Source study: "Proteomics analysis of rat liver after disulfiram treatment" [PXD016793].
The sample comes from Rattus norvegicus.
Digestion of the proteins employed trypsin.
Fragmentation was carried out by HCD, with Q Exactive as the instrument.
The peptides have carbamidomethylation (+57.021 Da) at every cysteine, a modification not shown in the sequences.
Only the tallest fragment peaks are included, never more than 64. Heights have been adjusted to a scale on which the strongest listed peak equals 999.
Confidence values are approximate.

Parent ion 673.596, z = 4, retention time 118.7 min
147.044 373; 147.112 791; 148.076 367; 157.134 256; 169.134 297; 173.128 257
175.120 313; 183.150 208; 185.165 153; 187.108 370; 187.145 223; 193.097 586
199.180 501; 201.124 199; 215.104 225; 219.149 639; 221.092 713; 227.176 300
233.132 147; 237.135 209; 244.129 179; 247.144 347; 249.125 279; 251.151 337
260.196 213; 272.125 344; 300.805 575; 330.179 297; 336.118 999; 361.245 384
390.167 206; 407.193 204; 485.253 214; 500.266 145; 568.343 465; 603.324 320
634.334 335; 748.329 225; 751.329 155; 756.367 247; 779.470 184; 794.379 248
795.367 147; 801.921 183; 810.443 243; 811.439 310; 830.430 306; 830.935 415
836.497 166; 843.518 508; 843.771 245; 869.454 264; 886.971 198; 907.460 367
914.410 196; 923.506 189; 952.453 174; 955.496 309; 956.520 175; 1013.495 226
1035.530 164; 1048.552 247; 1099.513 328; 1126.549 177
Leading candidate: YGDVFTVHLGPRPVVM[Oxidation]LCGTDTIK
Confidence: 0.99
Modifications: oxidation on M16 | Calculated monoisotopic mass: 2690.3560 Da | Matched intensity: 36% | Bonds covered: 12 of 23 | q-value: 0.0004 | Measured neutral mass: 2690.355 Da
Annotated peaks: 147.112 y1; 260.196 y2; 361.245 y3; 634.334 y6; 794.379 y7; 907.460 y8; 801.921 y14 2+; 830.430 y15 2+; 886.971 y16 2+; 955.496 y17 2+; 221.092 b2; 336.118 b3; 923.506 y17-CH4SO 2+; 810.443 b15-H2O 2+; 193.097 a2; 272.125 int. GDV; 485.253 int. FTVH; 830.935 y15 2+ 13C